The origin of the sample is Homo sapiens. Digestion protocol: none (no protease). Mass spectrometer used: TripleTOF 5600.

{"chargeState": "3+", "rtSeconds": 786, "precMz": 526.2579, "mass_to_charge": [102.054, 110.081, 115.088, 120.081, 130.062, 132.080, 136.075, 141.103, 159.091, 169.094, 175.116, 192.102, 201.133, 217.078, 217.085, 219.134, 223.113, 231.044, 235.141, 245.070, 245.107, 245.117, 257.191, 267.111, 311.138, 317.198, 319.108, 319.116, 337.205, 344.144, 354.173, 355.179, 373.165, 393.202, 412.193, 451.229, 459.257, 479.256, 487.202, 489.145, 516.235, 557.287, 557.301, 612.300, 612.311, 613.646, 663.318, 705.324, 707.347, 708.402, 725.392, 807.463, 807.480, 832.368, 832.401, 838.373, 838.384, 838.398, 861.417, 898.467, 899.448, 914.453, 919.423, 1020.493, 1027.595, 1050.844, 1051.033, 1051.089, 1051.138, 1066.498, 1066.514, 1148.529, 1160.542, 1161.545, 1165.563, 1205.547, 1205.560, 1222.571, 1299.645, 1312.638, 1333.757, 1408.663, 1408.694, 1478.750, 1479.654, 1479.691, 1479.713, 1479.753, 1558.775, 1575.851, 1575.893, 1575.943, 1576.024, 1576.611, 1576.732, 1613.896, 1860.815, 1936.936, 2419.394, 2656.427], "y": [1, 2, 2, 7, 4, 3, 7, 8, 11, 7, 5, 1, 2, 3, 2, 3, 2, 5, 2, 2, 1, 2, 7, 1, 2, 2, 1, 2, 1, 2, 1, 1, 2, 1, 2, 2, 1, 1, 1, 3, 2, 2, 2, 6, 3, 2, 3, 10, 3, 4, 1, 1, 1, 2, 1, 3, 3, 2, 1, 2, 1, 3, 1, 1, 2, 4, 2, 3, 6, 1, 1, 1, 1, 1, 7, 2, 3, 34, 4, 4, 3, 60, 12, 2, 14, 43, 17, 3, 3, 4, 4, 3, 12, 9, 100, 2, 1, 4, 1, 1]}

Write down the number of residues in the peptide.
15 residues.

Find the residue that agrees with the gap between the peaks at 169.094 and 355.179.
A residue mass of 186.079, that of tryptophan (W), matches the observed gap of 186.085.

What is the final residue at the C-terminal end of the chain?
Arginine (R).

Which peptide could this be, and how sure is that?
1. PAWGGGGRMGTWSTR - very high, 99%

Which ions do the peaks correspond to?
175.116 y1, 707.347 y6, 354.173 y6^2, 838.384 y7, 1165.563 y11, 1222.571 y12, 1408.663 y13, 1479.691 y14, 169.094 b2, 355.179 b3, 412.193 b4, 1148.529 y11-NH3, 1205.547 y12-NH3, 141.103 a2, 1576.732 parent, 159.091 imm W

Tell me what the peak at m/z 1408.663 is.
The signal at m/z 1408.663 corresponds to y13, namely the last 13 residues (WGGGGRMGTWSTR), charge 1+.

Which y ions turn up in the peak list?
y1, y6, y7, y11, y12, y13 and y14.